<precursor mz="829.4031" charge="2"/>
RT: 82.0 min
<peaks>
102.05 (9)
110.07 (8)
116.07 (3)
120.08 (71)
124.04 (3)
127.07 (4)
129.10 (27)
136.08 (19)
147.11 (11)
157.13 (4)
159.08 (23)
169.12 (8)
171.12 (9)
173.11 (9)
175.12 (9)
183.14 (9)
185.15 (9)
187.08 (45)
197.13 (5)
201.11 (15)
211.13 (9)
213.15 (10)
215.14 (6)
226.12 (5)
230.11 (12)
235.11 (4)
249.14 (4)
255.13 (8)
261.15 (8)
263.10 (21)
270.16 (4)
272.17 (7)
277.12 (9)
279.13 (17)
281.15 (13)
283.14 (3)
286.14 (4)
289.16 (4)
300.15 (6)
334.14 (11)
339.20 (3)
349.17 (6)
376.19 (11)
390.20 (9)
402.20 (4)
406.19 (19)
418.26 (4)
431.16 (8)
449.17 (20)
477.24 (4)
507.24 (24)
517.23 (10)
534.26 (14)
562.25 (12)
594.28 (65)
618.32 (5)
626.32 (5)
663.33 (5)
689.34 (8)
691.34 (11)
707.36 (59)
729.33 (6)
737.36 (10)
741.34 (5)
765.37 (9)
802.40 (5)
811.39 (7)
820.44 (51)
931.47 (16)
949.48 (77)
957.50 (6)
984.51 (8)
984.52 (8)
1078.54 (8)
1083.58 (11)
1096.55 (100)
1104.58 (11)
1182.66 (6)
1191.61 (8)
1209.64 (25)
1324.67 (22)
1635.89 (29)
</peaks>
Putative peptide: GEFDLFEILSTGSDK (99%)
Matched intensity: 60%; Bonds covered: 11 of 14
Matched peaks: 102.05 (imm. E), 120.08 (imm. F), 147.11 (y1), 159.08 (a2), 235.11 (int(FD-28)), 263.10 (int(FD)), 277.12 (int(EF)), 334.14 (b3), 349.17 (y3), 376.19 (int(FDL)), 390.20 (int(LFE)), 406.19 (y4), 431.16 (b4-18), 449.17 (b4), 507.24 (y5), 534.26 (a5), 562.25 (b5), 594.28 (y6), 689.34 (y7-18), 707.36 (y7), 820.44 (y8), 931.47 (y9-18), 949.48 (y9), 1078.54 (y10-18), 1096.55 (y10), 1191.61 (y11-18), 1209.64 (y11), 1324.67 (y12)

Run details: The digest was prepared with trypsin.